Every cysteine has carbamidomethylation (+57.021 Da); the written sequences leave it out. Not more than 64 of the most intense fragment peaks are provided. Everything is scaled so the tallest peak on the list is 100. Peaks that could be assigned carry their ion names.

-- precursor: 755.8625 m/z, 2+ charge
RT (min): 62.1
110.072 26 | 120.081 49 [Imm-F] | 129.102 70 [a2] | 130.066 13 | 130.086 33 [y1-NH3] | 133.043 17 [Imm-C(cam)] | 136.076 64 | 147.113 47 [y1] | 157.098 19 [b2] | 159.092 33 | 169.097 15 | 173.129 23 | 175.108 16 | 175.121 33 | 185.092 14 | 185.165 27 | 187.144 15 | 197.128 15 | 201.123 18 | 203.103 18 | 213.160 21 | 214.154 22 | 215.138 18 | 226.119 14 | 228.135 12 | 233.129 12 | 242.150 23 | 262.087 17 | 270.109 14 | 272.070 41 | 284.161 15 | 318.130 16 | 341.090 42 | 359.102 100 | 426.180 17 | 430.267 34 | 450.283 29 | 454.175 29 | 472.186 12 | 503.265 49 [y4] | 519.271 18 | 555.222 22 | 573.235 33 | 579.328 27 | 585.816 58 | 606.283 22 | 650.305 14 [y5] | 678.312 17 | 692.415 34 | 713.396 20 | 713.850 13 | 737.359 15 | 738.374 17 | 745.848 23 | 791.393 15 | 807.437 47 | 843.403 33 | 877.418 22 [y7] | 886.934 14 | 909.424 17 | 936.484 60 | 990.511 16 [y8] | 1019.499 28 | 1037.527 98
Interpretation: VGGCFLNLM[+15.9949]PQMK (very strong)
Modified residues: oxidation on M9
Chemical formula: C65H107N17O18S3
Calculated mass: 1509.7142 Da
Share of listed intensity explained: 19%
Source protein: Rho guanine nucleotide exchange factor 7 (ARHGEF7, Q14155)
Neutral mass: 1509.710 Da

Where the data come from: The study covers Homo sapiens and Mus musculus. Recorded for this sample: strain: hiPSC-derived induced neurons; material: induced neurons; time: 3 weeks; extract: postsynaptic density fraction. The sample was digested using trypsin. Mass spectrometer: Q Exactive. Fragmentation method: HCD.